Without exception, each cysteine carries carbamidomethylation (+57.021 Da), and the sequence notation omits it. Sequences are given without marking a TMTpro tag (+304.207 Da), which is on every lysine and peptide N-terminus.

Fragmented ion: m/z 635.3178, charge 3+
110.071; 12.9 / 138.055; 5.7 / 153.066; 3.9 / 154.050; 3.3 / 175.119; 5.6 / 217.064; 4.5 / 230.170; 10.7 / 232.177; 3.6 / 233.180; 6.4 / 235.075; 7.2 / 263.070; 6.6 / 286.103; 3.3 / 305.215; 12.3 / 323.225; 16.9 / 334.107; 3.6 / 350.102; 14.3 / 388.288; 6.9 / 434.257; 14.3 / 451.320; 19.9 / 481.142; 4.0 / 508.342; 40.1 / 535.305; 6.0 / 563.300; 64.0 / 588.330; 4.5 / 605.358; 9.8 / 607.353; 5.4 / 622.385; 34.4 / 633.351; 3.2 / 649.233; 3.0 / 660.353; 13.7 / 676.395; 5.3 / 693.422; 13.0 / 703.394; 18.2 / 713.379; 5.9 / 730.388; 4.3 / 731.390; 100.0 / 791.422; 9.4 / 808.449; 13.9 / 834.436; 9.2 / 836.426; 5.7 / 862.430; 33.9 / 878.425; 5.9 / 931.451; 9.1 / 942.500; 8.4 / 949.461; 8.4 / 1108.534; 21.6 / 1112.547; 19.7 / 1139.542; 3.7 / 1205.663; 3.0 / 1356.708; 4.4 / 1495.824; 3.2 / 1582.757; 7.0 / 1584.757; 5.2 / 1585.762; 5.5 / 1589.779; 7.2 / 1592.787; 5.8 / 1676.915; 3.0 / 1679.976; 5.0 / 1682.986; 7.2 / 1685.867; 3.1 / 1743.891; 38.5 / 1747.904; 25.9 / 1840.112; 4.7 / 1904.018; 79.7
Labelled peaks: y1 = 451.32 | y2 = 508.34 | y3 = 622.39 | y4 = 693.42 | y5 = 808.45 | b1 = 434.26 | b2 = 563.30 | b3 = 660.35 | b4 = 731.39 | b5 = 862.43 | b6 = 949.46 | y3-NH3 = 605.36 | y4-NH3 = 676.40 | y5-NH3 = 791.42 | b4-H2O = 713.38 | b6-H2O = 931.45 | a2 = 535.31 | a4 = 703.39 | a5 = 834.44 | internal-SM[Oxidation]-H2O = 217.06 | internal-SM[Oxidation] = 235.08 | internal-M[Oxidation]D = 263.07 | internal-M[Oxidation]DA = 334.11 | internal-SM[Oxidation]D = 350.10 | internal-MSM[Oxidation]D = 481.14 | internal-PAMSM[Oxidation]D = 649.23 | intact tag = 305.22
Interpretation: EEPAMSM[Oxidation]DANGK (almost certain)
Modified residues: oxidation on M7
Elemental formula: C66[13C]14H132N16[15N]4O28S2
Precursor mass error: +0.2 ppm
Intensity explained: 57%
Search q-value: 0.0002
Protein match: Coatomer subunit beta' (Copb2, O35142)
Protein positions: 302-313
Protein's organism: Rattus norvegicus
Observed mass: 1902.932 Da

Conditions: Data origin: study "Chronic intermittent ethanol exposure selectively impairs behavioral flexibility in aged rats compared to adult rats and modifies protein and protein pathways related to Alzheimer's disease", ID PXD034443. Taxonomy: Rattus norvegicus. Recorded for this sample: material: hippocampus; time: aged (70 weeks old at start); tmt mix: ethanol gavage and water gavage rats; fraction: 12. Peptides were generated by digestion with trypsin. Spectra from Q Exactive HF.